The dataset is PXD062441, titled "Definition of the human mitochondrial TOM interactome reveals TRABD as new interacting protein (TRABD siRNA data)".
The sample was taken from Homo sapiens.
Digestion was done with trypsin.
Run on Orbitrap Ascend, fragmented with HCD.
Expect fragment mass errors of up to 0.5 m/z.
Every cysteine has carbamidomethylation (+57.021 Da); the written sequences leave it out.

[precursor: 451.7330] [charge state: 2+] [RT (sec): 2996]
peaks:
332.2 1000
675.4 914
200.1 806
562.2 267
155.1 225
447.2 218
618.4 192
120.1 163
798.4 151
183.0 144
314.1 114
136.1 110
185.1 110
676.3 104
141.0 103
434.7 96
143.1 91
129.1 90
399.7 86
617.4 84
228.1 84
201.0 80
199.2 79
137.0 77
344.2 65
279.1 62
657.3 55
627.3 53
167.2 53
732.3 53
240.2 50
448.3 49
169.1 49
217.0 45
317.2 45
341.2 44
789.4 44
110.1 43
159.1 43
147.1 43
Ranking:
1. NILDDFR[Label:13C(6)15N(4)] [0.99]
Chemical formula: C33[13C]6H61N7[15N]4O13; Error: -2.1 ppm; Backbone bonds with an ion: 5 of 6; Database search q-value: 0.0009; Source protein: Dolichyl-diphosphooligosaccharide--protein glycosyltransferase subunit STT3B (STT3B, Q8TCJ2); Protein positions: 579-585; Residues whose order the peaks leave open: N1-I2
Annotation: 185.1: y1, 332.2: y2, 447.2: y3, 562.2: y4, 675.4: y5, 228.1: b2, 341.2: b3, 167.2: y1-H2O, 314.1: y2-H2O, 657.3: y5-H2O, 200.1: a2, 120.1: immonium F, 448.3: y3+i, 676.3: y5+i